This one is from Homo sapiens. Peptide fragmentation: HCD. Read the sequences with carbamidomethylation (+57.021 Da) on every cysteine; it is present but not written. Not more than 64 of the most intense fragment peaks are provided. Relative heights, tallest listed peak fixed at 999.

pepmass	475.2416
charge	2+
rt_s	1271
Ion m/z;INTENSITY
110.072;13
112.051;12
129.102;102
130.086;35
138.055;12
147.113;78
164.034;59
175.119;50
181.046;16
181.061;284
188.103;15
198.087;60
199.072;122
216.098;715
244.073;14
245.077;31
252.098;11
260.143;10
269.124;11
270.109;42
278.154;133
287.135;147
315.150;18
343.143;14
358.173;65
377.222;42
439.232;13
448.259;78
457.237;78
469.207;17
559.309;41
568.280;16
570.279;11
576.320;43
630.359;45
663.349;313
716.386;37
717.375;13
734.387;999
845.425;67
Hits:
1. SQASQAVMK - 0.99
Elemental formula: C38H68N12O14S | Monoisotopic mass: 948.4699 Da | Cleavages seen: 7 of 8 | Neutral mass: 948.469 Da
Fragment assignments: {"y7": 734.387, "b2": 216.098, "y6": 663.349, "b3": 287.135, "y2": 278.154, "b2-NH3": 199.072, "y1-H2O": 129.102, "y1": 147.113, "y4": 448.259, "y8-NH3": 845.425, "int ASQA": 358.173, "b2-H2O": 198.087, "y5": 576.320, "y3": 377.222, "b3-NH3": 270.109, "y1-NH3": 130.086, "a2": 188.103, "b3-H2O": 269.124, "y2-H2O": 260.143}